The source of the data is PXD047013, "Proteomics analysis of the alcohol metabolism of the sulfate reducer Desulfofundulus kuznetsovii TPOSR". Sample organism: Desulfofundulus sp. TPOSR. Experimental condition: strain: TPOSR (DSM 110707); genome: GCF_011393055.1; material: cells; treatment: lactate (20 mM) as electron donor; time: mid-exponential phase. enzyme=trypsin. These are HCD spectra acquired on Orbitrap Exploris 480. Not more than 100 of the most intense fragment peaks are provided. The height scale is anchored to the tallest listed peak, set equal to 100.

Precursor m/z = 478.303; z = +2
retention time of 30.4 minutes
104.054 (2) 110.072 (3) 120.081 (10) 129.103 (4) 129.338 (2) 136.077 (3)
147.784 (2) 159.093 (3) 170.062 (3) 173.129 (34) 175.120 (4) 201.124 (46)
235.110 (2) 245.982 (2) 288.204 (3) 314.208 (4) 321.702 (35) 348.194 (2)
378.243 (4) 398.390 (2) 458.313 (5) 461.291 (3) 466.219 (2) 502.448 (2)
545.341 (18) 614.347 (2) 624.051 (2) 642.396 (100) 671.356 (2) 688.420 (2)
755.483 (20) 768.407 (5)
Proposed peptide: SLLPSGIIR, probability 0.99
Modifications: none
Molecular formula: C43H78N12O12
Cleavages seen: 6 of 8
Peaks accounted for:
mz,ion
175.12,y1
288.20,y2
458.31,y4
545.34,y5
642.40,y6
321.70,y6++
755.48,y7
378.24,y7++
201.12,b2
314.21,b3
173.13,a2